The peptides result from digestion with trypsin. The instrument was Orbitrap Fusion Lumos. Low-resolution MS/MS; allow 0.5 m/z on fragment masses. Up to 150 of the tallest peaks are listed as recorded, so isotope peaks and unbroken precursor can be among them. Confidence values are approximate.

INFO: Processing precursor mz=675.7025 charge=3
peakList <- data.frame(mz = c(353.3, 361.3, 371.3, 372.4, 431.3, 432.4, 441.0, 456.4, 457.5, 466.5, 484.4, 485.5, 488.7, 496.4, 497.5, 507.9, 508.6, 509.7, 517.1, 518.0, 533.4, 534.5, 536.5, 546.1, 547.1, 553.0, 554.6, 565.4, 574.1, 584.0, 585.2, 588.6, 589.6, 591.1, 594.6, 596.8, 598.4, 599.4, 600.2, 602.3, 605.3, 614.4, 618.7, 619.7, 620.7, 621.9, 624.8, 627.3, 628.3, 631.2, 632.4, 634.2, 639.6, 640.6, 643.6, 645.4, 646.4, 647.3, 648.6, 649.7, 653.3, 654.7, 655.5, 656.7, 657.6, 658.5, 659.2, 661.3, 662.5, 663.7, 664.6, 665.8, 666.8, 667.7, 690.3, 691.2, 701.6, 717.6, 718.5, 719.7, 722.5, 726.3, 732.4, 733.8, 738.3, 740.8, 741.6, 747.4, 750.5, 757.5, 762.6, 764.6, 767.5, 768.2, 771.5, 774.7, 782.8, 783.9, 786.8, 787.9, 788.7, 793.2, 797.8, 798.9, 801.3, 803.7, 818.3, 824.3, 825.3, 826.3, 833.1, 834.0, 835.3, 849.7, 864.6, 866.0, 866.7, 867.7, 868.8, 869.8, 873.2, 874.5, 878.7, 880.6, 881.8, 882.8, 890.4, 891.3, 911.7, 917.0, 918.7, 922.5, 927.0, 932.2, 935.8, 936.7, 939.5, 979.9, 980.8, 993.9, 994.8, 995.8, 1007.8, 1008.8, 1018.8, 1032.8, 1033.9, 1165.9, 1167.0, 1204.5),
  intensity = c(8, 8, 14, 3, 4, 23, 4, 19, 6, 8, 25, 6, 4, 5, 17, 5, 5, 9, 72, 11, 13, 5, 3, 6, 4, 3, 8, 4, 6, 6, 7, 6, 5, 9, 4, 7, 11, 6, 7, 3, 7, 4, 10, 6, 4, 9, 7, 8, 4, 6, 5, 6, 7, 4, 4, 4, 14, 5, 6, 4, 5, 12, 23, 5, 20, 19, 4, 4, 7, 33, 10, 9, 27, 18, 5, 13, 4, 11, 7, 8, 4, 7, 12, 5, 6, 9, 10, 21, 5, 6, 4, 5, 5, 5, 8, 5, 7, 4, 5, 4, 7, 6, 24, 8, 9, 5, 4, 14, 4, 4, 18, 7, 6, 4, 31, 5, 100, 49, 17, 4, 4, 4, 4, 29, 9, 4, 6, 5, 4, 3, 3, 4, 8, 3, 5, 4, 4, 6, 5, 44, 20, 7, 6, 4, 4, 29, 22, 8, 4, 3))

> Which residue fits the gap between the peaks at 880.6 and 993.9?
Observed 113.3, residue mass 113.1, matched to leucine or isoleucine (L/I).

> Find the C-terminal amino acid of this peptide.
R, that is, arginine.

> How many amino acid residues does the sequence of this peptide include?
19 residues in total.

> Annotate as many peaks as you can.
517.1: y9(2+)
993.9: b10
880.6: b9
1032.8: y9
797.8: b16(2+)
432.4: y3
1033.9: y9 M+1
747.4: b15(2+)
994.8: b10 M+1
833.1: b17(2+)
497.5: b10(2+)
824.3: b17-H2O(2+)
646.4: y5
533.4: y4
717.6: y6
881.8: b9 M+1
361.3: y2
534.5: y4 M+1
647.3: y5 M+1

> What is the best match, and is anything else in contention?
SLTHVEAAAIPFAALTAWR, almost certain

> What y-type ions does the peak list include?
y2, y3, y4, y5, y6 and y9.

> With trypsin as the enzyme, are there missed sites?
No missed sites.